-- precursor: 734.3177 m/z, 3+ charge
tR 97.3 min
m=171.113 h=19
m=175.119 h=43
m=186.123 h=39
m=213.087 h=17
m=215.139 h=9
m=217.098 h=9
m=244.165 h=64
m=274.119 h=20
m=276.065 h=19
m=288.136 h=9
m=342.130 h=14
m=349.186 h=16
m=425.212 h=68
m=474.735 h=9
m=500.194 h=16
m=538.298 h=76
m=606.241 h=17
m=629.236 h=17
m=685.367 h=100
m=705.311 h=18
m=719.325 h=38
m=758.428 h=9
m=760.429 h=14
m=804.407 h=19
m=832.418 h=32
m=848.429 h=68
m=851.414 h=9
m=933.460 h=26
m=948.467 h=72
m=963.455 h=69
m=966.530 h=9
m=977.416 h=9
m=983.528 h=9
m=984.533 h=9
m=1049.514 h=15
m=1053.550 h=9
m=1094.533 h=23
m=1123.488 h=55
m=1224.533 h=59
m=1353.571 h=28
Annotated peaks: 685.367 is y5+, 538.298 is y4+, 963.455 is y7+, 848.429 is y6+, 425.212 is y3+, 1224.533 is y9+, 1123.488 is y8+, 175.119 is y1+, 186.123 is GK internal, 1353.571 is y10+, 276.065 is C[+57.0215]D internal, 629.236 is PGC[+57.0215]NAE internal, 500.194 is PGC[+57.0215]NA internal, 349.186 is b3+, 977.416 is b9+
Proposed peptide: YGKPGC[+57.0215]NAETC[+57.0215]DYFLSYR [almost certain, 99%]
Calculated mass: 2199.9354 Da
Precursor mass error: -1.9 ppm
Share of listed intensity explained: 58%
Backbone bonds with an ion: 10 of 17
Organism: Mus musculus
Order not shown by the fragments: Y1-K3, P4-A8, S16-Y17

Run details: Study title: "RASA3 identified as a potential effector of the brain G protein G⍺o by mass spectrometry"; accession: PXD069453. Taxonomy: Mus musculus. Conditions of this sample: material: whole brain lysate immunoprecipitate; treatment: anti-Gαo IP, GTPγS; dose: 100 µM nucleotide; extract: gel plug in-gel tryptic digest. enzyme=trypsin. Instrument used: Q Exactive Plus.